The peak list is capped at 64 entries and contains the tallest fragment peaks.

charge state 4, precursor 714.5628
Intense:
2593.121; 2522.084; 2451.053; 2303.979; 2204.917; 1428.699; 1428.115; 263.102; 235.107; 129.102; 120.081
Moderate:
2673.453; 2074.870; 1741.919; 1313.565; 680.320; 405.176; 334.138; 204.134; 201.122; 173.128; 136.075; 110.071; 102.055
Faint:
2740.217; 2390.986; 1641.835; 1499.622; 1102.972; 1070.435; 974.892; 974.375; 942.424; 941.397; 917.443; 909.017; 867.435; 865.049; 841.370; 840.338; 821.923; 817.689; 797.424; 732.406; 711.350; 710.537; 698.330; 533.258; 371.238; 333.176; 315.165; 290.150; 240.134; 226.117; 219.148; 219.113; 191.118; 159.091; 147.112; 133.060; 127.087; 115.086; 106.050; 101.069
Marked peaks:
147.11	y1 +K
204.13	y2 +G
333.18	y3 +E
533.26	y5 +AE
680.32	y6 +F
941.40	y8 +TC[+57.0215]
1070.44	y9 +E
1313.57	y11 +DK
1499.62	y13 +AD
2204.92	y18
1102.97	y18++
2303.98	y19 +V
2451.05	y20 +F
817.69	y20+++
2522.08	y21 +A
841.37	y21+++
2593.12	y22 +A
865.05	y22+++
2740.22	y23 +F
263.10	b2 +DF
334.14	b3 +A
405.18	b4 +A
129.10	y1-H2O
315.17	y3-H2O
235.11	a2
1428.12	precursor++
191.12	internal FA-CO
219.11	internal FA
290.15	internal FAA
102.06	imm. E
120.08	imm. F
Peptide call: DFAAFVEKC[+57.0215]C[+57.0215]KADDKETC[+57.0215]FAEEGK
Posterior probability: 99%
Other contenders: none found
PTMs: carbamidomethylation on C9, carbamidomethylation on C10 and carbamidomethylation on C18
Molecular formula: C121H183N31O43S3
Calculated monoisotopic mass: 2854.2248 Da
Mass error: -1.0 ppm
Share of listed intensity explained: 70%
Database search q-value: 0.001
Protein: Albumin (ALB, P02768)
Organism: Homo sapiens
Neutral mass: 2854.222 Da
Order not shown by the fragments: E7-K11, A12-D13, D14-K15, T17-C18, A20-E21

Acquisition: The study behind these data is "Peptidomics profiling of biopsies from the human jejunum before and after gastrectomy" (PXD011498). The sample was obtained from Homo sapiens. Sample details: material: jejunum biopsy tissue; extract: peptides, guanidine HCl homogenate, acetonitrile precipitation, HLB solid phase extraction, reduced and alkylated. There was no protease digestion in this experiment. Instrument for these spectra: Q Exactive.